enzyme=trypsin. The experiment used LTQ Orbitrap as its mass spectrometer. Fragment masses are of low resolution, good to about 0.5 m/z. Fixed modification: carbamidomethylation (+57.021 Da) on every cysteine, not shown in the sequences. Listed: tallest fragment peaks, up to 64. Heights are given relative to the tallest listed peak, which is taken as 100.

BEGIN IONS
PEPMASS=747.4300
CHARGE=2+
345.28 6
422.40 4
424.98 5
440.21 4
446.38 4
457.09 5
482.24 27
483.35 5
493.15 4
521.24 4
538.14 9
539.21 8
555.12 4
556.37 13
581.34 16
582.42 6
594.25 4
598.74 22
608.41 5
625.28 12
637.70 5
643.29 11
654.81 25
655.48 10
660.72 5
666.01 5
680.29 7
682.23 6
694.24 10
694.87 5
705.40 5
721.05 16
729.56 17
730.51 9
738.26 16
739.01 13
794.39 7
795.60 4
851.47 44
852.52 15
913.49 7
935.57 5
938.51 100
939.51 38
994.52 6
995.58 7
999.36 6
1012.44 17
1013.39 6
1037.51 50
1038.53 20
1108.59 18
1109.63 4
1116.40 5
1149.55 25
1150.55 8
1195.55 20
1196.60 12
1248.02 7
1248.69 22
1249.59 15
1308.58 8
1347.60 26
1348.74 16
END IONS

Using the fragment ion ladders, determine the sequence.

The precursor at m/z 747.4300, charge 2+, has a neutral mass of 1492.845 Da.

y series read C-terminus first; origin at water plus a proton (19.018):
y? 345.28: +326.26 = a mass that would fit Y + Y
y? 482.24: +136.96 = H
y? 581.34: +99.10 = V
y? 680.29: +98.95 = V
y? 794.39: +114.10 = N
y? 851.47: +57.08 = G
y? 938.51: +87.04 = S
y? 1037.51: +99.00 = V
y? 1108.59: +71.08 = A
y? 1195.55: +86.96 = S
y? 1308.58: +113.03 = L/I
The gap from the last y ion to the whole peptide (MH+) is 185.27, which corresponds to a gap, perhaps A + N, or G + K/Q

b ladder, read from the N-terminal end, beginning with a proton (1.007):
b? 457.09: +456.08 = a stretch of undetermined residues
b? 556.37: +99.28 = V
b? 643.29: +86.92 = S
b? 913.49: +270.20 = a gap, perhaps N + R
b? 1012.44: +98.95 = V
b? 1149.55: +137.11 = H
b? 1248.69: +99.14 = V
b? 1347.60: +98.91 = V
Last b ion to whole peptide (MH+, less water): 128.24 = K/Q

Result: [185.27]LSAVSGNVVHVV(K/Q), incomplete where a mass is shown. Each L may be isoleucine.

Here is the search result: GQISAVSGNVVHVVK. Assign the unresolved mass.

- GQ: calculated 185.080, observed 185.27
The peptide's calculated mass is 1492.836 Da.

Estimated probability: 0.99
Ion assignments:
mz,ion
345.28,y3
482.24,y4
581.34,y5
680.29,y6
794.39,y7
851.47,y8
938.51,y9
1037.51,y10
1108.59,y11
1195.55,y12
1308.58,y13
654.81,y13^2+
457.09,b5
556.37,b6
643.29,b7
913.49,b10
1012.44,b11
1149.55,b12
1248.69,b13
1347.60,b14
440.21,b5-NH3
538.14,b6-H2O
625.28,b7-H2O
682.23,b8-H2O
994.52,b11-H2O
995.58,b11-NH3
738.26,p-H2O^2+
483.35,y4 13C
582.42,y5 13C
852.52,y8 13C
939.51,y9 13C
1013.39,b11 13C
1038.53,y10 13C
1109.63,y11 13C
1150.55,b12 13C
1196.60,y12 13C
1249.59,b13 13C
1348.74,b14 13C